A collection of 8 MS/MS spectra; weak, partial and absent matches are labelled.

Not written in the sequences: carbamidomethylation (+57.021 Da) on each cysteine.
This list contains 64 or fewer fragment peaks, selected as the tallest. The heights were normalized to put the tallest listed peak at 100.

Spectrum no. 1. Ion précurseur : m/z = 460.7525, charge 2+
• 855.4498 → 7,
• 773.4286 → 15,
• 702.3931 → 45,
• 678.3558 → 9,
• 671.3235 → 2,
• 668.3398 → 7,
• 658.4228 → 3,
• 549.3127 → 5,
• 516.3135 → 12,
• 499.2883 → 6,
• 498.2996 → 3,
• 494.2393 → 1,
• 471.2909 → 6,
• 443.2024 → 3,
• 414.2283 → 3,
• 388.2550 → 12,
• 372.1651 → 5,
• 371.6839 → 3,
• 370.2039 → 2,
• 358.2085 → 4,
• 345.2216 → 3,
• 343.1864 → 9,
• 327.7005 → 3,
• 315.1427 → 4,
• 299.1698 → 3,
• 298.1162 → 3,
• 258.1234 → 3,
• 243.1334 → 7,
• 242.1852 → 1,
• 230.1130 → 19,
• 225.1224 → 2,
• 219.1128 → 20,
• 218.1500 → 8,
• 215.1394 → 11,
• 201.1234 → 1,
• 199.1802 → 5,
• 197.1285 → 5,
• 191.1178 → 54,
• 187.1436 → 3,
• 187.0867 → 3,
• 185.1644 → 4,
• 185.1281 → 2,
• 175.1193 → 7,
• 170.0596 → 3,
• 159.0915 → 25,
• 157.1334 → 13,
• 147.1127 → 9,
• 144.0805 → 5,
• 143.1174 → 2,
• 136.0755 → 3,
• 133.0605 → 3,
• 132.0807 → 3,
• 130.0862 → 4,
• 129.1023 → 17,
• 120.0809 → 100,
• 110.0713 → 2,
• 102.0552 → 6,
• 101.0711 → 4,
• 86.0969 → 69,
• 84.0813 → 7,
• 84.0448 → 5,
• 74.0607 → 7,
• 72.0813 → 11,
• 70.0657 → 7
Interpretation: FAWQGIAK - 0.99
Modified residues: none; Molecular formula: C45H65N11O10; Error: -1.2 ppm; Cleavages seen: 6 of 7; Species: Arabidopsis thaliana
Annotation:
• 855.4498 → 7 <none>,
• 773.4286 → 15 <y7>,
• 702.3931 → 45 <y6>,
• 678.3558 → 9 <none>,
• 671.3235 → 2 <none>,
• 668.3398 → 7 <none>,
• 658.4228 → 3 <none>,
• 549.3127 → 5 <none>,
• 516.3135 → 12 <y5>,
• 499.2883 → 6 <y5-17>,
• 498.2996 → 3 <none>,
• 494.2393 → 1 <none>,
• 471.2909 → 6 <none>,
• 443.2024 → 3 <int AWQG>,
• 414.2283 → 3 <none>,
• 388.2550 → 12 <y4>,
• 372.1651 → 5 <int WQG>,
• 371.6839 → 3 <none>,
• 370.2039 → 2 <none>,
• 358.2085 → 4 <none>,
• 345.2216 → 3 <none>,
• 343.1864 → 9 <y6-17^2>,
• 327.7005 → 3 <none>,
• 315.1427 → 4 <int WQ>,
• 299.1698 → 3 <int QGI>,
• 298.1162 → 3 <none>,
• 258.1234 → 3 <int AW>,
• 243.1334 → 7 <none>,
• 242.1852 → 1 <none>,
• 230.1130 → 19 <none>,
• 225.1224 → 2 <none>,
• 219.1128 → 20 <b2>,
• 218.1500 → 8 <y2>,
• 215.1394 → 11 <none>,
• 201.1234 → 1 <y2-17>,
• 199.1802 → 5 <none>,
• 197.1285 → 5 <none>,
• 191.1178 → 54 <a2>,
• 187.1436 → 3 <none>,
• 187.0867 → 3 <none>,
• 185.1644 → 4 <none>,
• 185.1281 → 2 <int IA>,
• 175.1193 → 7 <none>,
• 170.0596 → 3 <none>,
• 159.0915 → 25 <Imm-W>,
• 157.1334 → 13 <int IA-28>,
• 147.1127 → 9 <y1>,
• 144.0805 → 5 <none>,
• 143.1174 → 2 <none>,
• 136.0755 → 3 <none>,
• 133.0605 → 3 <none>,
• 132.0807 → 3 <none>,
• 130.0862 → 4 <y1-17>,
• 129.1023 → 17 <y1-18>,
• 120.0809 → 100 <Imm-F>,
• 110.0713 → 2 <none>,
• 102.0552 → 6 <none>,
• 101.0711 → 4 <Imm-Q>,
• 86.0969 → 69 <Imm-L/I>,
• 84.0813 → 7 <Imm-K-17>,
• 84.0448 → 5 <Imm-Q-17>,
• 74.0607 → 7 <none>,
• 72.0813 → 11 <none>,
• 70.0657 → 7 <none>

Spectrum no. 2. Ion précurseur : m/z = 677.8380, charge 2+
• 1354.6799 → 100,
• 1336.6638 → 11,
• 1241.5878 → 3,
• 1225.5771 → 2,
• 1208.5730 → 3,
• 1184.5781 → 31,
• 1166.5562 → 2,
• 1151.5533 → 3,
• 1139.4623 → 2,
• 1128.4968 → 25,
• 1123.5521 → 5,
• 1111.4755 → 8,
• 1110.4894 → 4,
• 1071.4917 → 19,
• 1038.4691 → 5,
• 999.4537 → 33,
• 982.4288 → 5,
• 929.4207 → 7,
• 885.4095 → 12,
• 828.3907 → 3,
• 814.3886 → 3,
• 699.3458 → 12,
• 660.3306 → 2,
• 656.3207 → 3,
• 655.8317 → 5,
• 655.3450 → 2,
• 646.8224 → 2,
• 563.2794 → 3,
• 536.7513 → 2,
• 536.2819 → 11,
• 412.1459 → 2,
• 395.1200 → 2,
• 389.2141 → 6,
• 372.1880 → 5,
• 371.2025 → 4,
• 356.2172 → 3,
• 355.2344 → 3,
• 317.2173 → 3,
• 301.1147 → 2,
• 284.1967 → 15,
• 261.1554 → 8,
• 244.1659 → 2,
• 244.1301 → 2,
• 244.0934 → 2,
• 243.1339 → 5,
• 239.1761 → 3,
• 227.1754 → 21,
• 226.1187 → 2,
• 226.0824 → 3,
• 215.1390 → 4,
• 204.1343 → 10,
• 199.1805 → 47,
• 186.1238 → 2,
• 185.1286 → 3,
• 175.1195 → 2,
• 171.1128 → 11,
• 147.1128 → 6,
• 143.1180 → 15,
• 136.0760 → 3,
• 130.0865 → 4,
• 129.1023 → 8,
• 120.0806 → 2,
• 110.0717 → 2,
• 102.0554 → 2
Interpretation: LLENGEYFQNK - 0.99
Modified residues: none; Molecular formula: C61H91N15O20; Error: +3.7 ppm; Cleavages seen: 10 of 10
Annotation:
• 1354.6799 → 100 <none>,
• 1336.6638 → 11 <none>,
• 1241.5878 → 3 <y10>,
• 1225.5771 → 2 <none>,
• 1208.5730 → 3 <none>,
• 1184.5781 → 31 <none>,
• 1166.5562 → 2 <none>,
• 1151.5533 → 3 <none>,
• 1139.4623 → 2 <none>,
• 1128.4968 → 25 <y9>,
• 1123.5521 → 5 <none>,
• 1111.4755 → 8 <y9-17>,
• 1110.4894 → 4 <y9-18>,
• 1071.4917 → 19 <none>,
• 1038.4691 → 5 <none>,
• 999.4537 → 33 <y8>,
• 982.4288 → 5 <y8-17>,
• 929.4207 → 7 <none>,
• 885.4095 → 12 <y7>,
• 828.3907 → 3 <y6>,
• 814.3886 → 3 <none>,
• 699.3458 → 12 <y5>,
• 660.3306 → 2 <none>,
• 656.3207 → 3 <b6>,
• 655.8317 → 5 <none>,
• 655.3450 → 2 <none>,
• 646.8224 → 2 <none>,
• 563.2794 → 3 <none>,
• 536.7513 → 2 <none>,
• 536.2819 → 11 <y4>,
• 412.1459 → 2 <none>,
• 395.1200 → 2 <none>,
• 389.2141 → 6 <y3>,
• 372.1880 → 5 <y3-17>,
• 371.2025 → 4 <y3-18>,
• 356.2172 → 3 <b3>,
• 355.2344 → 3 <none>,
• 317.2173 → 3 <none>,
• 301.1147 → 2 <int ENG>,
• 284.1967 → 15 <none>,
• 261.1554 → 8 <y2>,
• 244.1659 → 2 <none>,
• 244.1301 → 2 <y2-17>,
• 244.0934 → 2 <int EN>,
• 243.1339 → 5 <int LE>,
• 239.1761 → 3 <none>,
• 227.1754 → 21 <b2>,
• 226.1187 → 2 <none>,
• 226.0824 → 3 <int EN-18>,
• 215.1390 → 4 <int LE-28>,
• 204.1343 → 10 <none>,
• 199.1805 → 47 <a2>,
• 186.1238 → 2 <none>,
• 185.1286 → 3 <none>,
• 175.1195 → 2 <none>,
• 171.1128 → 11 <none>,
• 147.1128 → 6 <y1>,
• 143.1180 → 15 <none>,
• 136.0760 → 3 <Imm-Y>,
• 130.0865 → 4 <y1-17>,
• 129.1023 → 8 <y1-18>,
• 120.0806 → 2 <Imm-F>,
• 110.0717 → 2 <none>,
• 102.0554 → 2 <Imm-E>

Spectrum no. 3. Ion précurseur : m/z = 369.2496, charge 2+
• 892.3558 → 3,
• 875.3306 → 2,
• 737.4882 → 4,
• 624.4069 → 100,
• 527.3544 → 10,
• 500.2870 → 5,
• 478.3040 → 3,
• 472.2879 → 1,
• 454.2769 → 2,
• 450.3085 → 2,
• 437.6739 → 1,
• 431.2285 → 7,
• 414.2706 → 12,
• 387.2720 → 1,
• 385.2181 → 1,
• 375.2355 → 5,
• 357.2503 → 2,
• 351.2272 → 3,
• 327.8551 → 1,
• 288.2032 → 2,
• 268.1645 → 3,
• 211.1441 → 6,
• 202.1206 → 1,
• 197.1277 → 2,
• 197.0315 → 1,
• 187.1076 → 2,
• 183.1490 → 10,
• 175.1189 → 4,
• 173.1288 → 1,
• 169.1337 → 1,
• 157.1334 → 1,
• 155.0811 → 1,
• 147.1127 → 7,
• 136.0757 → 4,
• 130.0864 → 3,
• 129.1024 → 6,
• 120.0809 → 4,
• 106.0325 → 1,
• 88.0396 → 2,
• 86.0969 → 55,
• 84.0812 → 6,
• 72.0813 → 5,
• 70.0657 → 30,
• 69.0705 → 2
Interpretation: IPLGPLK - 0.99
Modified residues: none; Molecular formula: C36H64N8O8; Error: -0.1 ppm; Cleavages seen: 6 of 6
Annotation:
• 892.3558 → 3 <none>,
• 875.3306 → 2 <none>,
• 737.4882 → 4 <prec>,
• 624.4069 → 100 <y6>,
• 527.3544 → 10 <y5>,
• 500.2870 → 5 <none>,
• 478.3040 → 3 <b5>,
• 472.2879 → 1 <none>,
• 454.2769 → 2 <none>,
• 450.3085 → 2 <a5>,
• 437.6739 → 1 <none>,
• 431.2285 → 7 <none>,
• 414.2706 → 12 <y4>,
• 387.2720 → 1 <none>,
• 385.2181 → 1 <none>,
• 375.2355 → 5 <none>,
• 357.2503 → 2 <y3>,
• 351.2272 → 3 <none>,
• 327.8551 → 1 <none>,
• 288.2032 → 2 <none>,
• 268.1645 → 3 <int PLG>,
• 211.1441 → 6 <b2>,
• 202.1206 → 1 <none>,
• 197.1277 → 2 <none>,
• 197.0315 → 1 <none>,
• 187.1076 → 2 <none>,
• 183.1490 → 10 <a2>,
• 175.1189 → 4 <none>,
• 173.1288 → 1 <none>,
• 169.1337 → 1 <none>,
• 157.1334 → 1 <none>,
• 155.0811 → 1 <int GP>,
• 147.1127 → 7 <y1>,
• 136.0757 → 4 <none>,
• 130.0864 → 3 <y1-17>,
• 129.1024 → 6 <y1-18>,
• 120.0809 → 4 <none>,
• 106.0325 → 1 <none>,
• 88.0396 → 2 <none>,
• 86.0969 → 55 <Imm-L/I>,
• 84.0812 → 6 <Imm-K-17>,
• 72.0813 → 5 <none>,
• 70.0657 → 30 <Imm-P>,
• 69.0705 → 2 <none>

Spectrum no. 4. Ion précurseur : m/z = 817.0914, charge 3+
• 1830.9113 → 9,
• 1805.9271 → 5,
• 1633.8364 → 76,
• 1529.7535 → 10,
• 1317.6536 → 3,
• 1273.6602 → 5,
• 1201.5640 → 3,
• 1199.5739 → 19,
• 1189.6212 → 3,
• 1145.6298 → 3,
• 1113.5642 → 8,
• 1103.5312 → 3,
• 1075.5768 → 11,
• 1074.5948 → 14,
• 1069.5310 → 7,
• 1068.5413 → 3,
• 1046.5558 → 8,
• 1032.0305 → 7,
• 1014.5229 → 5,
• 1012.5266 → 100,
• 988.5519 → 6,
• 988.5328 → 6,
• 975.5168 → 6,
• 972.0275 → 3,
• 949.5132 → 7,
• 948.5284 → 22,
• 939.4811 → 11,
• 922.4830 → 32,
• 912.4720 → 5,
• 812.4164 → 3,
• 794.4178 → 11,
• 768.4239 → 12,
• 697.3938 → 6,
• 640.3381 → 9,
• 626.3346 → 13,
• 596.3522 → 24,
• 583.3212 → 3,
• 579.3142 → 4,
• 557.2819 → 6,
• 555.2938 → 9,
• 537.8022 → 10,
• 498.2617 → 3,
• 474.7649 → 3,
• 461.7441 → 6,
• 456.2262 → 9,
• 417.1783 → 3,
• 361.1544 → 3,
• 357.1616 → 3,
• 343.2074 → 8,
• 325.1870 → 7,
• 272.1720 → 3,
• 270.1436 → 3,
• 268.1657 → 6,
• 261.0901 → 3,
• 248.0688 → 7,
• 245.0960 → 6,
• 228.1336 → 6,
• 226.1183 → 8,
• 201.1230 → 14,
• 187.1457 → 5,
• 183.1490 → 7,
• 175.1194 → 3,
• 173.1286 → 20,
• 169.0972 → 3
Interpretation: MPQVVAPAAGPIGFTPM[Oxidation]ATPGVAPR - 0.90
Modified residues: oxidation on M17; Molecular formula: C110H177N29O30S2; Error: -5.5 ppm; Cleavages seen: 16 of 24
Annotation:
• 1830.9113 → 9 <none>,
• 1805.9271 → 5 <y19-18>,
• 1633.8364 → 76 <none>,
• 1529.7535 → 10 <none>,
• 1317.6536 → 3 <y13>,
• 1273.6602 → 5 <none>,
• 1201.5640 → 3 <none>,
• 1199.5739 → 19 <none>,
• 1189.6212 → 3 <b13>,
• 1145.6298 → 3 <none>,
• 1113.5642 → 8 <y11>,
• 1103.5312 → 3 <none>,
• 1075.5768 → 11 <none>,
• 1074.5948 → 14 <none>,
• 1069.5310 → 7 <none>,
• 1068.5413 → 3 <none>,
• 1046.5558 → 8 <none>,
• 1032.0305 → 7 <none>,
• 1014.5229 → 5 <none>,
• 1012.5266 → 100 <y10>,
• 988.5519 → 6 <none>,
• 988.5328 → 6 <y21-18^2>,
• 975.5168 → 6 <none>,
• 972.0275 → 3 <none>,
• 949.5132 → 7 <none>,
• 948.5284 → 22 <y10-64>,
• 939.4811 → 11 <y20-17^2>,
• 922.4830 → 32 <b10>,
• 912.4720 → 5 <y19^2>,
• 812.4164 → 3 <none>,
• 794.4178 → 11 <b8>,
• 768.4239 → 12 <y8>,
• 697.3938 → 6 <y7>,
• 640.3381 → 9 <none>,
• 626.3346 → 13 <b6>,
• 596.3522 → 24 <y6>,
• 583.3212 → 3 <none>,
• 579.3142 → 4 <y6-17>,
• 557.2819 → 6 <y11^2>,
• 555.2938 → 9 <b5>,
• 537.8022 → 10 <none>,
• 498.2617 → 3 <y10-17^2>,
• 474.7649 → 3 <none>,
• 461.7441 → 6 <none>,
• 456.2262 → 9 <b4>,
• 417.1783 → 3 <int TPM[Oxidation]A>,
• 361.1544 → 3 <none>,
• 357.1616 → 3 <b3>,
• 343.2074 → 8 <y3>,
• 325.1870 → 7 <int PQV>,
• 272.1720 → 3 <y2>,
• 270.1436 → 3 <int ATP>,
• 268.1657 → 6 <int VAP>,
• 261.0901 → 3 <none>,
• 248.0688 → 7 <none>,
• 245.0960 → 6 <int PM[Oxidation]>,
• 228.1336 → 6 <int QV>,
• 226.1183 → 8 <int PQ>,
• 201.1230 → 14 <none>,
• 187.1457 → 5 <none>,
• 183.1490 → 7 <none>,
• 175.1194 → 3 <y1>,
• 173.1286 → 20 <none>,
• 169.0972 → 3 <int AP>

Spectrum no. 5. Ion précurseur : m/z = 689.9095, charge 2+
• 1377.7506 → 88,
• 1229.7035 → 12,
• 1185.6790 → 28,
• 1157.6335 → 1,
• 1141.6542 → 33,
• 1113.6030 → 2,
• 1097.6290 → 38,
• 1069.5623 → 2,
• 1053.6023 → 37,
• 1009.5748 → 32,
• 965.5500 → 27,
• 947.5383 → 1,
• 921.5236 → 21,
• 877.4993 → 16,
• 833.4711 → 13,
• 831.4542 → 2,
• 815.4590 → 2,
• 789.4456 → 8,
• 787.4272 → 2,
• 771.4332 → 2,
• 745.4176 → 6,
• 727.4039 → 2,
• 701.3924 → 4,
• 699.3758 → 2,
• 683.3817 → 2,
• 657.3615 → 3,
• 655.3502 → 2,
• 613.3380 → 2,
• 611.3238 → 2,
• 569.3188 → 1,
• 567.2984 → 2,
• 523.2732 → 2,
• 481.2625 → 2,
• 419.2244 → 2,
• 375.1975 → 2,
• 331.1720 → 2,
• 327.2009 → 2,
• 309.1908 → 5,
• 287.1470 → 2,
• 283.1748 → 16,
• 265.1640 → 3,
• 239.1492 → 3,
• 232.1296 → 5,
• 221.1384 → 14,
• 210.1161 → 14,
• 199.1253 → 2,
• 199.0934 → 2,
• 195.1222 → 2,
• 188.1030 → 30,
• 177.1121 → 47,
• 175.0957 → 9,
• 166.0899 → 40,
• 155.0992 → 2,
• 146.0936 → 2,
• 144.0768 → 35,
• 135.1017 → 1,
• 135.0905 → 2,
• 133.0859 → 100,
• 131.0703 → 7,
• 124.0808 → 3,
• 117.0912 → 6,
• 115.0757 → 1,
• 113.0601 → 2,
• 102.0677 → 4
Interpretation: unknown

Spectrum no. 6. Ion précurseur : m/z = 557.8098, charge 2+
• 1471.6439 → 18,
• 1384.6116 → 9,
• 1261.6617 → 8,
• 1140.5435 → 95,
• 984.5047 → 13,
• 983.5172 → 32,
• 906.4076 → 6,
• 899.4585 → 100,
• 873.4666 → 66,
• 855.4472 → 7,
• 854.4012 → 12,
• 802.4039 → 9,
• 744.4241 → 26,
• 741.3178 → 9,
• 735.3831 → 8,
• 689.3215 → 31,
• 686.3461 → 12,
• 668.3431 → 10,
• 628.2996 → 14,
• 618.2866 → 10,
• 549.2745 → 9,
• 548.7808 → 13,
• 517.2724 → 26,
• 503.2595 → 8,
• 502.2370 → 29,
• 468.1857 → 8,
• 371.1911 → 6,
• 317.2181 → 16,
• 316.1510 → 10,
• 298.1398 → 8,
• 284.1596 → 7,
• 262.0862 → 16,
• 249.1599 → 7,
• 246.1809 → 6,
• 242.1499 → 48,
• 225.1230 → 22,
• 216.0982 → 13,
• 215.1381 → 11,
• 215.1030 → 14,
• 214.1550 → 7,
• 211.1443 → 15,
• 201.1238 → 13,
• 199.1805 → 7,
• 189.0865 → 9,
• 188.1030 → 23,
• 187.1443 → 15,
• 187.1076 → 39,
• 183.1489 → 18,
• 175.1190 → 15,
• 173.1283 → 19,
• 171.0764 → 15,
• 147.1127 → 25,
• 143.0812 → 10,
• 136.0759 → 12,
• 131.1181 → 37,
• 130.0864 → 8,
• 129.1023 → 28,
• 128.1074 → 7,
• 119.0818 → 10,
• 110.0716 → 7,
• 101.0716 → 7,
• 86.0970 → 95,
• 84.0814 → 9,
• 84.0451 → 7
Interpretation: LQEGQEIAVK - 0.90
Modified residues: none; Molecular formula: C48H83N13O17; Error: +1.8 ppm; Cleavages seen: 5 of 9
Annotation:
• 1471.6439 → 18 <none>,
• 1384.6116 → 9 <none>,
• 1261.6617 → 8 <none>,
• 1140.5435 → 95 <none>,
• 984.5047 → 13 <y9-17>,
• 983.5172 → 32 <y9-18>,
• 906.4076 → 6 <none>,
• 899.4585 → 100 <none>,
• 873.4666 → 66 <y8>,
• 855.4472 → 7 <none>,
• 854.4012 → 12 <none>,
• 802.4039 → 9 <none>,
• 744.4241 → 26 <y7>,
• 741.3178 → 9 <none>,
• 735.3831 → 8 <none>,
• 689.3215 → 31 <none>,
• 686.3461 → 12 <none>,
• 668.3431 → 10 <none>,
• 628.2996 → 14 <none>,
• 618.2866 → 10 <none>,
• 549.2745 → 9 <none>,
• 548.7808 → 13 <none>,
• 517.2724 → 26 <none>,
• 503.2595 → 8 <none>,
• 502.2370 → 29 <none>,
• 468.1857 → 8 <none>,
• 371.1911 → 6 <b3>,
• 317.2181 → 16 <y3>,
• 316.1510 → 10 <none>,
• 298.1398 → 8 <none>,
• 284.1596 → 7 <none>,
• 262.0862 → 16 <none>,
• 249.1599 → 7 <none>,
• 246.1809 → 6 <y2>,
• 242.1499 → 48 <b2>,
• 225.1230 → 22 <b2-17>,
• 216.0982 → 13 <none>,
• 215.1381 → 11 <none>,
• 215.1030 → 14 <none>,
• 214.1550 → 7 <a2>,
• 211.1443 → 15 <none>,
• 201.1238 → 13 <none>,
• 199.1805 → 7 <none>,
• 189.0865 → 9 <none>,
• 188.1030 → 23 <none>,
• 187.1443 → 15 <none>,
• 187.1076 → 39 <none>,
• 183.1489 → 18 <none>,
• 175.1190 → 15 <none>,
• 173.1283 → 19 <none>,
• 171.0764 → 15 <none>,
• 147.1127 → 25 <y1>,
• 143.0812 → 10 <none>,
• 136.0759 → 12 <none>,
• 131.1181 → 37 <none>,
• 130.0864 → 8 <y1-17>,
• 129.1023 → 28 <y1-18>,
• 128.1074 → 7 <none>,
• 119.0818 → 10 <none>,
• 110.0716 → 7 <none>,
• 101.0716 → 7 <Imm-Q>,
• 86.0970 → 95 <Imm-L/I>,
• 84.0814 → 9 <Imm-K-17>,
• 84.0451 → 7 <Imm-E-18>

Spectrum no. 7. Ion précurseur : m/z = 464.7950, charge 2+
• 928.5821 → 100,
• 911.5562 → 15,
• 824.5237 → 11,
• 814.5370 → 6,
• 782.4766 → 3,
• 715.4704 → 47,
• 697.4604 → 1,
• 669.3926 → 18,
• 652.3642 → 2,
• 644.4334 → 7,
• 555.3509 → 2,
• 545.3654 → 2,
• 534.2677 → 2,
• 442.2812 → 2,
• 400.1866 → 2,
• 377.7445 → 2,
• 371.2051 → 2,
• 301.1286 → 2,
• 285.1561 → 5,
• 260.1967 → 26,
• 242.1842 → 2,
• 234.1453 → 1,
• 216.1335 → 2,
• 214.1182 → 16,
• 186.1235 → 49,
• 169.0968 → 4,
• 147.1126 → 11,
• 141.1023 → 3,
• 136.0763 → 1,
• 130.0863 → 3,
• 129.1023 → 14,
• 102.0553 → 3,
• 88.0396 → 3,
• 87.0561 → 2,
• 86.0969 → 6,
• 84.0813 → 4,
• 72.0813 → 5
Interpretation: KIELNAIK - 0.35
Annotation:
• 928.5821 → 100 <prec>,
• 911.5562 → 15 <none>,
• 824.5237 → 11 <none>,
• 814.5370 → 6 <none>,
• 782.4766 → 3 <b7>,
• 715.4704 → 47 <none>,
• 697.4604 → 1 <none>,
• 669.3926 → 18 <b6>,
• 652.3642 → 2 <b6-17>,
• 644.4334 → 7 <none>,
• 555.3509 → 2 <none>,
• 545.3654 → 2 <none>,
• 534.2677 → 2 <none>,
• 442.2812 → 2 <none>,
• 400.1866 → 2 <none>,
• 377.7445 → 2 <none>,
• 371.2051 → 2 <none>,
• 301.1286 → 2 <none>,
• 285.1561 → 5 <none>,
• 260.1967 → 26 <y2>,
• 242.1842 → 2 <b2>,
• 234.1453 → 1 <b4-17^2>,
• 216.1335 → 2 <none>,
• 214.1182 → 16 <none>,
• 186.1235 → 49 <none>,
• 169.0968 → 4 <none>,
• 147.1126 → 11 <y1>,
• 141.1023 → 3 <none>,
• 136.0763 → 1 <none>,
• 130.0863 → 3 <y1-17>,
• 129.1023 → 14 <y1-18>,
• 102.0553 → 3 <Imm-E>,
• 88.0396 → 3 <none>,
• 87.0561 → 2 <Imm-N>,
• 86.0969 → 6 <Imm-L/I>,
• 84.0813 → 4 <Imm-K-17>,
• 72.0813 → 5 <none>

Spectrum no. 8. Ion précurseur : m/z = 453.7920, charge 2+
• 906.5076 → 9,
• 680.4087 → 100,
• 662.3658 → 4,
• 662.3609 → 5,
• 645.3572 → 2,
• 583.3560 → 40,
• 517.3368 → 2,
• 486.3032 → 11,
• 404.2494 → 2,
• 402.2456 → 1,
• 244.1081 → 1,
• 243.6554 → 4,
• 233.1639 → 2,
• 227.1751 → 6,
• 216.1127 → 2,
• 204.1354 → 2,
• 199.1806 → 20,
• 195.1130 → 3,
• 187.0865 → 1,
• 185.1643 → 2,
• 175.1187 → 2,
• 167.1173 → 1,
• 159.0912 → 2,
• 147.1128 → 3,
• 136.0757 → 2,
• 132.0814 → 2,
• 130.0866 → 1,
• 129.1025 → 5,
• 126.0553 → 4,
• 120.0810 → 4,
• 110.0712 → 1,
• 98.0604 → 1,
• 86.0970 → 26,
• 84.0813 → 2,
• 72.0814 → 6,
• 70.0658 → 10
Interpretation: IIPPPITR - 0.65
Annotation:
• 906.5076 → 9 <none>,
• 680.4087 → 100 <y6>,
• 662.3658 → 4 <none>,
• 662.3609 → 5 <none>,
• 645.3572 → 2 <none>,
• 583.3560 → 40 <y5>,
• 517.3368 → 2 <none>,
• 486.3032 → 11 <y4>,
• 404.2494 → 2 <none>,
• 402.2456 → 1 <none>,
• 244.1081 → 1 <none>,
• 243.6554 → 4 <y4^2>,
• 233.1639 → 2 <none>,
• 227.1751 → 6 <b2>,
• 216.1127 → 2 <none>,
• 204.1354 → 2 <none>,
• 199.1806 → 20 <a2>,
• 195.1130 → 3 <int PP>,
• 187.0865 → 1 <none>,
• 185.1643 → 2 <none>,
• 175.1187 → 2 <y1>,
• 167.1173 → 1 <int PP-28>,
• 159.0912 → 2 <none>,
• 147.1128 → 3 <none>,
• 136.0757 → 2 <none>,
• 132.0814 → 2 <none>,
• 130.0866 → 1 <none>,
• 129.1025 → 5 <none>,
• 126.0553 → 4 <none>,
• 120.0810 → 4 <none>,
• 110.0712 → 1 <none>,
• 98.0604 → 1 <none>,
• 86.0970 → 26 <Imm-L/I>,
• 84.0813 → 2 <none>,
• 72.0814 → 6 <none>,
• 70.0658 → 10 <Imm-P>

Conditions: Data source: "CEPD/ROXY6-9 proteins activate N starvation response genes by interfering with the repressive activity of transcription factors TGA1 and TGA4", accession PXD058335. Sample source (organism): Arabidopsis thaliana. Proximity labeling (TurboID) was used to identify proteins near the glutaredoxin-like protein ROXY9/CEPD in Arabidopsis roots, to understand how CEPDs activate nitrogen starvation response genes through TGA1/TGA4 transcription factors. Roots from UBQ10:HA2-TurboID-ROXY9 lines (cepd quadruple mutant background) and a UBQ10:HA2-TurboID control line, grown under full-nutrition or full-to-low nitrogen transfer regimes, were biotin-labeled in 4 independent experiments. Cleavage enzyme: trypsin. Acquired on Q Exactive HF. Fragment m/z values are singly charged equivalents where a charge could be assigned, and as recorded otherwise.